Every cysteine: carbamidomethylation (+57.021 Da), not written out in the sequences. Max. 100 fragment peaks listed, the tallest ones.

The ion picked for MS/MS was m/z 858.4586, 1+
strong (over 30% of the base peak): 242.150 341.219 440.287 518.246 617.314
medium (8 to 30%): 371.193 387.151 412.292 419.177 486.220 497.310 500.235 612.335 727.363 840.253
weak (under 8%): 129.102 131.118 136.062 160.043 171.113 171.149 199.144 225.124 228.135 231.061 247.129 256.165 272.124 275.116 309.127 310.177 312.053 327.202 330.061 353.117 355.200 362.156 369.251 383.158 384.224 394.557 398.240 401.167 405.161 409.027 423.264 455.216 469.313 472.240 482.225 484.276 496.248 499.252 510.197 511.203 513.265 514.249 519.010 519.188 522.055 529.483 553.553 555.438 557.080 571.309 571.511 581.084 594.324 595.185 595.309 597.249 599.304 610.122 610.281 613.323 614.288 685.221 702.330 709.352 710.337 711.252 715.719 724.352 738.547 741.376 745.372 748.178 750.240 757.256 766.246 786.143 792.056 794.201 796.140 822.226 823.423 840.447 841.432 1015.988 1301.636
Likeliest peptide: IQVVGDDL (99%)
Monoisotopic mass: 857.4494 Da
Share of listed intensity explained: 76%
Bond coverage: 7 of 7
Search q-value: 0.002
From protein: Alpha-enolase (ENO1, P06733)
Neutral mass: 857.451 Da
Matched peaks:
* 171.149 = int. VV-CO
* 199.144 = int. VV
* 228.135 = int. QV
* 231.061 = int. DD
* 242.150 = b2
* 247.129 = y2
* 256.165 = int. VVG
* 272.124 = int. VGD
* 327.202 = int. QVV
* 341.219 = b3
* 362.156 = y3
* 371.193 = int. VVGD
* 384.224 = int. QVVG
* 387.151 = int. VGDD
* 401.167 = y4-H2O
* 412.292 = a4
* 419.177 = y4
* 423.264 = b4-NH3
* 440.287 = b4
* 469.313 = a5
* 497.310 = b5
* 500.235 = y5-H2O
* 518.246 = y5
* 594.324 = b6-H2O
* 595.309 = b6-NH3
* 599.304 = y6-H2O
* 612.335 = b6
* 617.314 = y6
* 709.352 = b7-H2O
* 710.337 = b7-NH3
* 727.363 = b7
* 745.372 = y7
* 840.447 = prec-H2O
* 841.432 = prec-NH3

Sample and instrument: Sample source (organism): Homo sapiens. A protease was not used on the sample before the peptides were measured. Fragmentation: HCD.